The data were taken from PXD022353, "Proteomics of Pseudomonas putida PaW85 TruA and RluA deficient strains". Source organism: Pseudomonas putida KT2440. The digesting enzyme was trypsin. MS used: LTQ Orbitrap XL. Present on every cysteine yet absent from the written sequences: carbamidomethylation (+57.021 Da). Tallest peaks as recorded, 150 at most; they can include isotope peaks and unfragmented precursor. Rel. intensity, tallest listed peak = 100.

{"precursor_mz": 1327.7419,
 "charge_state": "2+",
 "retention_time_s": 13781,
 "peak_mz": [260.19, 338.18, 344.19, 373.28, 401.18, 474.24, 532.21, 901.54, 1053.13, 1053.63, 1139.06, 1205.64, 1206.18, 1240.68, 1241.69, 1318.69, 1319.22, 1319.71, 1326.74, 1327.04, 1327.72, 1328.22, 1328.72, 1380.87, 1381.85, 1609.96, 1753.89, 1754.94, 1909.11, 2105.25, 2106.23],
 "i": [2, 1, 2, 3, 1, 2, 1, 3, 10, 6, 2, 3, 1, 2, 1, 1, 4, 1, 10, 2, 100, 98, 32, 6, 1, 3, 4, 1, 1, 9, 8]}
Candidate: MLSSMPVGEITQPIRIPNGFIILK - probable
PTMs: none
Chemical formula: C121H204N30O32S2
Matched intensity: 17%
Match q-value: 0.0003
From protein: Chaperone SurA (surA, Q88QT4)
Residues: 239-262
Species: Pseudomonas putida
Neutral mass: 2653.469 Da
Assignments: 260.19 (y2); 373.28 (y3); 901.54 (y8); 1380.87 (y12); 1609.96 (y14); 1909.11 (y17); 2105.25 (y19); 1053.13 (y19++); 1753.89 (b16); 401.18 (b4-H2O); 532.21 (b5-H2O); 1319.22 (precursor-NH3++); 1053.63 (y19++ iso1); 1319.71 (precursor-NH3++ iso1)